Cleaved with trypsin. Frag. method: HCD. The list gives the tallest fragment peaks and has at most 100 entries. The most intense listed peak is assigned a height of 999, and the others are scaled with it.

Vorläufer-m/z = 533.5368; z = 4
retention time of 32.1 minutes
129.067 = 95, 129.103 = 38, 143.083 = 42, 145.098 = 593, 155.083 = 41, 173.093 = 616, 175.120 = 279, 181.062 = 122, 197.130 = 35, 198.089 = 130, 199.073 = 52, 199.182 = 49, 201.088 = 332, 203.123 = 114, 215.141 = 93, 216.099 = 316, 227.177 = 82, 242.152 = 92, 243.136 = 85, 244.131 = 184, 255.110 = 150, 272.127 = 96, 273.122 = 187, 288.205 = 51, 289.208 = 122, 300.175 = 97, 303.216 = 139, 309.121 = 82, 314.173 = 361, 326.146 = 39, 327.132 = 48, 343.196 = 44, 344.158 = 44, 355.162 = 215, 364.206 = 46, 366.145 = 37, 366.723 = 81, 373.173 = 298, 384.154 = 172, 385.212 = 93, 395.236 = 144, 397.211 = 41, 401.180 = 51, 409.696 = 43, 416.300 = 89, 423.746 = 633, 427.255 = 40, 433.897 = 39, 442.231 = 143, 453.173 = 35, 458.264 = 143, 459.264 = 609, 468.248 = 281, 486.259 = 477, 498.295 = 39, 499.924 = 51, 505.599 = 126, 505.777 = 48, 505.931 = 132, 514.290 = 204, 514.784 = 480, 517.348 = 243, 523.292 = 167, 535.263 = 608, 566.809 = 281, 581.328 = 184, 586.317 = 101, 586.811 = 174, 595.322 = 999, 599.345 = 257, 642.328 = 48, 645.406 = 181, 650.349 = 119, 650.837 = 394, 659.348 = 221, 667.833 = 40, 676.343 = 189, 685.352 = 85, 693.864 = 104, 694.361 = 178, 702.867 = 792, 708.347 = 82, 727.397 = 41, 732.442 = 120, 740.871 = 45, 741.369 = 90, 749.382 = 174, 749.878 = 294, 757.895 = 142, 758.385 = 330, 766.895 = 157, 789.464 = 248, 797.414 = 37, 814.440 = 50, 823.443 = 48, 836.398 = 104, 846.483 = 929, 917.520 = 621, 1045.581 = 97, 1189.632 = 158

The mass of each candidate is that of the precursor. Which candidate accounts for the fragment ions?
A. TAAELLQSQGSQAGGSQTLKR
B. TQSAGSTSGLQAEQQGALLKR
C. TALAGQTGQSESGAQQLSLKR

Candidate A. Matching b and y ions: 29 for A, 3 for B and 4 for C.

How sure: firm, 99%
Fragment ions: 175.120 [y_1], 303.216 [y_2], 416.300 [y_3], 517.348 [y_4], 645.406 [y_5], 732.442 [y_6], 366.723 [y_6²⁺], 789.464 [y_7], 395.236 [y_7²⁺], 846.483 [y_8], 423.746 [y_8²⁺], 917.520 [y_9], 459.264 [y_9²⁺], 1045.581 [y_10], 523.292 [y_10²⁺], 566.809 [y_11²⁺], 1189.632 [y_12], 595.322 [y_12²⁺], 659.348 [y_13²⁺], 702.867 [y_14²⁺], 766.895 [y_15²⁺], 823.443 [y_16²⁺], 173.093 [b_2], 244.131 [b_3], 373.173 [b_4], 486.259 [b_5], 599.345 [b_6], 727.397 [b_7], 814.440 [b_8], 514.290 [y_10-H2O²⁺], 514.784 [y_10-NH3²⁺], 586.317 [y_12-H2O²⁺], 586.811 [y_12-NH3²⁺], 650.349 [y_13-H2O²⁺], 650.837 [y_13-NH3²⁺], 693.864 [y_14-H2O²⁺], 694.361 [y_14-NH3²⁺], 757.895 [y_15-H2O²⁺], 758.385 [y_15-NH3²⁺], 155.083 [b_2-H2O], 355.162 [b_4-H2O], 468.248 [b_5-H2O], 581.328 [b_6-H2O], 797.414 [b_8-NH3], 145.098 [a_2], 458.264 [a_5], 129.067 [int AG], 143.083 [int AA], 197.130 [int TL-H2O], 198.089 [int QS-H2O], 199.182 [int LL-CO], 201.088 [int AE], 215.141 [int TL], 216.099 [int QS], 227.177 [int LL], 242.152 [int LQ], 243.136 [int EL], 255.110 [int SQG-H2O], 272.127 [int AAE], 273.122 [int SQG], 314.173 [int AEL], 326.146 [int QSQ-H2O], 344.158 [int QSQ], 385.212 [int AAEL], 401.180 [int QSQG], 427.255 [int AELL]